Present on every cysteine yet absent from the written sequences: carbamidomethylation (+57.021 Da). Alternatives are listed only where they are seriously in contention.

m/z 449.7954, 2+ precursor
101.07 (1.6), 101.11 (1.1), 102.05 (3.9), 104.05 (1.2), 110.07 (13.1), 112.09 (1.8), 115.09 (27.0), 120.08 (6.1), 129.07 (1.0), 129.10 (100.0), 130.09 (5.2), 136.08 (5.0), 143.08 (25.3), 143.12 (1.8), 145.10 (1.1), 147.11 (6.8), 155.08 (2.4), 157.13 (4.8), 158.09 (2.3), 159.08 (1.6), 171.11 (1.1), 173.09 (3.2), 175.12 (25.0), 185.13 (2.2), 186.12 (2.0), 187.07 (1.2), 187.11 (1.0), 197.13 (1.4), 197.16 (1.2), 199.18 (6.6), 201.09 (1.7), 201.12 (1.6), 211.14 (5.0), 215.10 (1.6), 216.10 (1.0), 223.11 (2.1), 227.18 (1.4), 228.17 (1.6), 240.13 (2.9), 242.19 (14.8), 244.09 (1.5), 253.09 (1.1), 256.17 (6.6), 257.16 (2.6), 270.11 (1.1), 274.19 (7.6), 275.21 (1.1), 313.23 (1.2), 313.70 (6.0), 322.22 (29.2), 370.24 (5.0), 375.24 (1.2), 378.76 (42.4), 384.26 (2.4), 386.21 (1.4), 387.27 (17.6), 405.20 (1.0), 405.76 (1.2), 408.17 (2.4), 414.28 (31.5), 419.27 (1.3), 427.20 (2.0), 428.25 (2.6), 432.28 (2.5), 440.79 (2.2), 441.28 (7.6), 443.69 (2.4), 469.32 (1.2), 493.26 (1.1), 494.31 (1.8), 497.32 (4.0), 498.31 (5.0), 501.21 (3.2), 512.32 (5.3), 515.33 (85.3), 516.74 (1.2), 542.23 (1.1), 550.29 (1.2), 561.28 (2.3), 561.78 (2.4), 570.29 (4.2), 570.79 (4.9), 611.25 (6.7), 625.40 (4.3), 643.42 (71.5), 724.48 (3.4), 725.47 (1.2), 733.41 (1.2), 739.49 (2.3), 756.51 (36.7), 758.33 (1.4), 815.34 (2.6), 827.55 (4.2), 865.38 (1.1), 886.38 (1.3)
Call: AALKQIVR - 0.99
Mods: none
Elemental formula: C40H75N13O10
Theoretical neutral mass: 897.5760 Da
Cleavages seen: 7 of 7
Interpreted peaks: Imm-Q at 101.07, Imm-K at 101.11, Imm-R-NH3 at 112.09, a2 at 115.09, b2 at 143.08, internal-AL-CO at 157.13, y1-NH3 at 158.09, y1 at 175.12, internal-AL at 185.13, a3 at 228.17, internal-LK at 242.19, b3 at 256.17, y2-NH3 at 257.16, y2 at 274.19, internal-ALK at 313.23, y5-NH3 2+ at 313.70, y5 2+ at 322.22, y3-NH3 at 370.24, y6 2+ at 378.76, b4 at 384.26, y3 at 387.27, y7-NH3 2+ at 405.76, y7 2+ at 414.28, precursor-H2O 2+ at 440.79, precursor-NH3 2+ at 441.28, y4-H2O at 497.32, y4-NH3 at 498.31, b5 at 512.32, y4 at 515.33, b6 at 625.40, y5 at 643.42, b7 at 724.48, y6-NH3 at 739.49, y6 at 756.51, y7 at 827.55

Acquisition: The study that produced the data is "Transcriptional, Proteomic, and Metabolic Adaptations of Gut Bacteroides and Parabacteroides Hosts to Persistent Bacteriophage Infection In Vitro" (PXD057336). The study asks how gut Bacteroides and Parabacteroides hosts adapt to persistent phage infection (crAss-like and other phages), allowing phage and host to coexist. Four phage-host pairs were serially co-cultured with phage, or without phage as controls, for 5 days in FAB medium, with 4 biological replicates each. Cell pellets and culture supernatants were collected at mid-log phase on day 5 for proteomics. Enzyme: trypsin. Run on Orbitrap Exploris 480, fragmented with HCD.